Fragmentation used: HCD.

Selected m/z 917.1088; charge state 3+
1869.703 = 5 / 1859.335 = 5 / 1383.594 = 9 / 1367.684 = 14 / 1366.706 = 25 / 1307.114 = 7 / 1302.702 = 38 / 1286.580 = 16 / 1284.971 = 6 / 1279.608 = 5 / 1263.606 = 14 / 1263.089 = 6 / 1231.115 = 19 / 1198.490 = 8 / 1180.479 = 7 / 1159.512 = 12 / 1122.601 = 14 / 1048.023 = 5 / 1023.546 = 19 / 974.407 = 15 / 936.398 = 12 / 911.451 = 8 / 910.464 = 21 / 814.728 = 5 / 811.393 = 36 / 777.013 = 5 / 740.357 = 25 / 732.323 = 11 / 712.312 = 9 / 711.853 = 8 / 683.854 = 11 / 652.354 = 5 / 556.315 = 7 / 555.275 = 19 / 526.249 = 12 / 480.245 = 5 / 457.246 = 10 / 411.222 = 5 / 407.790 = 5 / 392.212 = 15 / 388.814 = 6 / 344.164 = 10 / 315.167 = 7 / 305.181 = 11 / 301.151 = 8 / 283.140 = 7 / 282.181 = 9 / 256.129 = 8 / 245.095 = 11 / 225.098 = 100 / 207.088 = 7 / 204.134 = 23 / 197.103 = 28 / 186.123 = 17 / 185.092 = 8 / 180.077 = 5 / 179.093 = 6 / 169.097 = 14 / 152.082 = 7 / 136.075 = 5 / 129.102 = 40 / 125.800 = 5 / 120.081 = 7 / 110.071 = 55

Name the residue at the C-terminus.
K, lysine.

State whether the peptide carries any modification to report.
Yes. To report: oxidation on M15.

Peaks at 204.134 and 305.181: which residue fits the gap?
Measured gap 101.047 versus residue mass 101.048: a match to threonine (T).

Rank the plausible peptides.
HSPALEDADFDGKPM(+15.99)VLVAGQYSTGK [confident]

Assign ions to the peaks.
[(225.098, "b2"), (110.071, "immonium H"), (129.102, "y1-H2O"), (1302.702, "y13-CH4SO"), (811.393, "y8"), (197.103, "a2"), (1366.706, "y13"), (740.357, "y7"), (204.134, "y2"), (910.464, "y9"), (1023.546, "y10"), (555.275, "y5"), (186.123, "y2-H2O"), (392.212, "y4"), (1122.601, "y11"), (169.097, "internal-PA"), (936.398, "b9"), (526.249, "internal-PALED"), (245.095, "internal-PM(+15.99)"), (732.323, "b7-H2O"), (305.181, "y3"), (683.854, "y13++"), (344.164, "internal-PM(+15.99)V"), (457.246, "internal-PM(+15.99)VL"), (282.181, "internal-PAL"), (1383.594, "b13"), (256.129, "internal-SPA"), (185.092, "internal-SP"), (301.151, "internal-DGK"), (1198.490, "b11"), (120.081, "immonium F"), (207.088, "b2-H2O"), (1180.479, "b11-H2O"), (556.315, "internal-PM(+15.99)VLV"), (136.075, "immonium Y"), (411.222, "internal-PALE")]

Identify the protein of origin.
EH domain-containing protein 2 (EHD2, Q9NZN4), residues 46 to 71.

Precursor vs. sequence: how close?
Calculation gives m/z 917.1094, hence an error of -0.7 ppm.

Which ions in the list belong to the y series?
y2, y3, y4, y5, y7, y8, y9, y10, y11 and y13.

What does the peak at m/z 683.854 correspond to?
m/z: 683.854 | Ion: y13++ | Description: the last 13 residues (PMVLVAGQYSTGK), charge 2+